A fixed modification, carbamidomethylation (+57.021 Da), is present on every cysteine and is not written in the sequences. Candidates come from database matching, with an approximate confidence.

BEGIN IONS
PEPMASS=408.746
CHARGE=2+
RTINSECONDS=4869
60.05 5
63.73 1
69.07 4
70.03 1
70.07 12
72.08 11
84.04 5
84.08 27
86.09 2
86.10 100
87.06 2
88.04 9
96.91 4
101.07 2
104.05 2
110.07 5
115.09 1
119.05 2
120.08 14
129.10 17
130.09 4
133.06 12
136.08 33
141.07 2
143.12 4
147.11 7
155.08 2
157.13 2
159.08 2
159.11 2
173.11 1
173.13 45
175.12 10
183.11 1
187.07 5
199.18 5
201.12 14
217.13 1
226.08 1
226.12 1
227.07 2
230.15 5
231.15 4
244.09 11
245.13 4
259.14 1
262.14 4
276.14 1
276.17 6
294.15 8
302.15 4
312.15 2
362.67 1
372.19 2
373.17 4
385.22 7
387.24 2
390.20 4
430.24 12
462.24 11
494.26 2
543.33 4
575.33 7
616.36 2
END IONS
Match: LSLLQDK
ID confidence: 45%
Runners-up: ISLLQDK, probability 45%
Measured neutral mass: 815.477 Da
Ion assignments for the first candidate:
m/z 147.11: y1+
m/z 262.14: y2+
m/z 390.20: y3+
m/z 616.36: y5+
m/z 201.12: b2+
m/z 129.10: y1-H2O+
m/z 130.09: y1-NH3+
m/z 372.19: y3-H2O+
m/z 373.17: y3-NH3+
m/z 183.11: b2-H2O+
m/z 173.13: a2+
m/z 60.05: imm(S)
m/z 84.04: imm(Q-NH3)
m/z 84.08: imm(K-NH3)
m/z 86.10: imm(L/I)
m/z 88.04: imm(D)
m/z 101.07: imm(Q)

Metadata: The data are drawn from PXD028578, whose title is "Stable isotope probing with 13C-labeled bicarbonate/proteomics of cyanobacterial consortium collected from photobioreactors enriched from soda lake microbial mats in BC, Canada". Sample conditions: organism: cyanobacterial consortium (Candidatus Phormidium alkaliphilum with heterotrophic bacteria); material: cell pellet; treatment: 13C-bicarbonate (2% 13C); setting: stirred photobioreactor, 16:8 h light:dark. The peptides come from proteins digested with trypsin. Which instrument and fragmentation? Q Exactive and HCD.